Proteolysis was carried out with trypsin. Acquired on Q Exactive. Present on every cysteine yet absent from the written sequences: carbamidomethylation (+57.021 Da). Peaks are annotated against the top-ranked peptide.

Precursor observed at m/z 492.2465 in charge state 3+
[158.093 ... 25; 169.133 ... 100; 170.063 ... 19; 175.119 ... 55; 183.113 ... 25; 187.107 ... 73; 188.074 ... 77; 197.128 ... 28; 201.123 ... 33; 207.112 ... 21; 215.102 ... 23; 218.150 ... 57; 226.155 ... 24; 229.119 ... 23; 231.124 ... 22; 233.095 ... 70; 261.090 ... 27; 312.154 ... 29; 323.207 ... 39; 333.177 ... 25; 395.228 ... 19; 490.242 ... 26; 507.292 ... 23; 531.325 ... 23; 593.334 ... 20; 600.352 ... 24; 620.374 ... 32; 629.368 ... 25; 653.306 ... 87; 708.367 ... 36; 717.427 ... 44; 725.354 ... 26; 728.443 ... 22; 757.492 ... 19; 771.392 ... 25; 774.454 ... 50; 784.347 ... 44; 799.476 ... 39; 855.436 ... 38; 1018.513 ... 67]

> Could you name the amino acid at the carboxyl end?
That is lysine (K).

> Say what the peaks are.
395.228 = y3 | 620.374 = y5 | 717.427 = y6 | 774.454 = y7 | 1018.513 = y9 | 261.090 = b2 | 233.095 = a2 | 312.154 = internal PVD | 323.207 = internal PPK

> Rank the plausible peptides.
#1 MEPVDEGPPKFTK (confidence 0.99)